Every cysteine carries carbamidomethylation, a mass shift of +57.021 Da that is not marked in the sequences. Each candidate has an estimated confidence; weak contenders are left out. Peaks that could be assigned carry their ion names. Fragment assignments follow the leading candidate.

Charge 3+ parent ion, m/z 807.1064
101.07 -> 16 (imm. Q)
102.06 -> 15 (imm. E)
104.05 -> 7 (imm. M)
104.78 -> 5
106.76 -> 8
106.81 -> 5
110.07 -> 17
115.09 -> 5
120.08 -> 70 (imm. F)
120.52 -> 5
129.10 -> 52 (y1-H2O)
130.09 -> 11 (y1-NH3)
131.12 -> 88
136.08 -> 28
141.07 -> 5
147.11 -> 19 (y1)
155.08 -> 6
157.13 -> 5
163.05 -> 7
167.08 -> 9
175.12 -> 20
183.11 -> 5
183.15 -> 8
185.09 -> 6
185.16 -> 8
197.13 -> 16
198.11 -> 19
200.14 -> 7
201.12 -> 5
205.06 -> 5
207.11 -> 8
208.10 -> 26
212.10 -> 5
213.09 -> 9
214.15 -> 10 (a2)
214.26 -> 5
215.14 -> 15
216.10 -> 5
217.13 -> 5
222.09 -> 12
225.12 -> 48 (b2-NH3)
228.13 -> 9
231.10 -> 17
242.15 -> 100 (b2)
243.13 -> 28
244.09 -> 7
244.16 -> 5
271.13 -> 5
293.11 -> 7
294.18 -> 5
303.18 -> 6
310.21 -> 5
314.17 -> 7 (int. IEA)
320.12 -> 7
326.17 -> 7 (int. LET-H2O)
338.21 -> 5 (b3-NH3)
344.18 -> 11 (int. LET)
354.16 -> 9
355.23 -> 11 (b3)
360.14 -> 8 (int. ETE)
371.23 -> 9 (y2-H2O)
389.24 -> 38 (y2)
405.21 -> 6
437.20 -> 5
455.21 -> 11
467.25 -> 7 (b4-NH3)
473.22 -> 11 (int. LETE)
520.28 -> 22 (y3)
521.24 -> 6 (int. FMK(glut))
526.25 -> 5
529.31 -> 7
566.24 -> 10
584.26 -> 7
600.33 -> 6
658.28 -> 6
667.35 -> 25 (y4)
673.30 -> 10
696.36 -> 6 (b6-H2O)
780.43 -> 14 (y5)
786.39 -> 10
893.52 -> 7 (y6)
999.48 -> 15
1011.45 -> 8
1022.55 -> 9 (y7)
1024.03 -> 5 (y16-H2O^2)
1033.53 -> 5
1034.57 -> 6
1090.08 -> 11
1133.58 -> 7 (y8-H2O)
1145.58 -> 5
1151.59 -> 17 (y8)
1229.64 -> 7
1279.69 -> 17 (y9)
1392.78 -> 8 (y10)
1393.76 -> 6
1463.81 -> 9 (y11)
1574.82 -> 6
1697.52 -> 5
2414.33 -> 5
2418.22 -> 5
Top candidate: LQLETEIEALKEELLFMK(glut)K
Match probability: 90%
Competing matches: nothing close
Modifications: glutarylation on K18
Monoisotopic mass: 2418.2968 Da
Precursor error: +0.2 ppm
Intensity explained: 48%
Bond coverage: 13 of 18
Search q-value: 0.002
Source protein: Keratin, type I cytoskeletal 18 (Krt18, P05784)
Position in protein: 190-208
Organism: Mus musculus
Observed mass: 2418.297 Da
Residues the ladder does not order: L1-Q2, E4-E8

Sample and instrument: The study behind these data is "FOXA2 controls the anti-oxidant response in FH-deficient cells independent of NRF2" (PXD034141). The sample derives from Mus musculus. Enzyme: trypsin. MS instrument: Q Exactive HF | fragmentation: HCD.